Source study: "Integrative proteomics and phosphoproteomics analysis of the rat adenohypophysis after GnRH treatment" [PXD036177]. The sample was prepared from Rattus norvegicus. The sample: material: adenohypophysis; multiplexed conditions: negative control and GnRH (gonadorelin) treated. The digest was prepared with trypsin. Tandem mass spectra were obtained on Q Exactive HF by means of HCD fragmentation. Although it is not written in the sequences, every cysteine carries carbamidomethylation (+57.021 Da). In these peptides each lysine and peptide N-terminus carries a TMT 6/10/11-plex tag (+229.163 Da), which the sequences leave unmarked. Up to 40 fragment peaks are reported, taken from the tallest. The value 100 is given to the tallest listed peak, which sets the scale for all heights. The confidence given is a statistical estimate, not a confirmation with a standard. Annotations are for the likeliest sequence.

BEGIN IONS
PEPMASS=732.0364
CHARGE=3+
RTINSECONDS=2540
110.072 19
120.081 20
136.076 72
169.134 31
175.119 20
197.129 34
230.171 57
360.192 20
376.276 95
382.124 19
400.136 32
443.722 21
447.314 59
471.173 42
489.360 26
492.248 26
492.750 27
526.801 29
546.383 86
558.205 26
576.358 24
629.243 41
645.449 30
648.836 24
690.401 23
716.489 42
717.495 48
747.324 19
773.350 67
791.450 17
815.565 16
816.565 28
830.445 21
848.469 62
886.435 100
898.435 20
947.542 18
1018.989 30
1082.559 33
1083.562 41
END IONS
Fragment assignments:
| m/z | ion |
|---|---|
| 175.119 | y1 +R |
| 526.801 | y6 2+ |
| 648.836 | y8 2+ +ED |
| 898.435 | b6 |
| 120.081 | F immonium |
| 136.076 | Y immonium |
| 230.171 | intact tag |
Rank 1: GAFFMDEDEEVYKR (confidence 0.60) or none of these (confidence 0.40)
Measured neutral mass: 2193.087 Da
Another precursor seems to contribute: DSPDELPVYVGTNEAK/3 at m/z 731.39, with y1 376.276, y2 447.314, y3 576.358, y4 690.401, b5 773.350, y5 791.450, y6 848.469, b6 886.435, y7 947.542, b8 1082.559